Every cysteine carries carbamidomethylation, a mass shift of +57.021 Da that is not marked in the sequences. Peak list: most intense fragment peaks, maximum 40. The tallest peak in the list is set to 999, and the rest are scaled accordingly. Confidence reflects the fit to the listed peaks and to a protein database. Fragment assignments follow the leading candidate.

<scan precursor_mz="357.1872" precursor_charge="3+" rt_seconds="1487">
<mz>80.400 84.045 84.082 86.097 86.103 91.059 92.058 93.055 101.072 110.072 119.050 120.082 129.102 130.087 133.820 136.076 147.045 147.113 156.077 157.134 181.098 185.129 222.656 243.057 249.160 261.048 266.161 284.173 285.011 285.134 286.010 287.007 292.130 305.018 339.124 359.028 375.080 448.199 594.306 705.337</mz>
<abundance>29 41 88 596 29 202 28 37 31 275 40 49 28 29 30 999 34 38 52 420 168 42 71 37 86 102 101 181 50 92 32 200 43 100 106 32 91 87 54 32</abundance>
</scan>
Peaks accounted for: 84.05 -> imm. Q-NH3, 84.08 -> imm. K-NH3, 86.10 -> imm. L/I, 101.07 -> imm. Q, 110.07 -> imm. H, 120.08 -> imm. F, 129.10 -> y1-H2O, 130.09 -> y1-NH3, 136.08 -> imm. Y, 147.11 -> y1, 157.13 -> a2, 185.13 -> b2, 266.16 -> y2-H2O, 284.17 -> y2, 285.13 -> FH internal, 292.13 -> YQ internal, 448.20 -> YFH internal, 594.31 -> y4, 705.34 -> y5-NH3
Hits: {"ALYQYFHK": "95%"}
Mass error: +0.5 ppm; Bond coverage: 4 of 7; Protein: mRNA 3'-end-processing protein RNA14 (SMACR_08606, A0A8S8ZT32); Position in protein: 791-798

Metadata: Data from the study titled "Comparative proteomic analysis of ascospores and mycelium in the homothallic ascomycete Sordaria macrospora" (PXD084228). The specimen is from Sordaria macrospora. Conditions of this sample: genotype: wild type; medium: SWG medium. The digesting enzyme was trypsin. The spectra come from Q Exactive HF, and fragmentation was by HCD.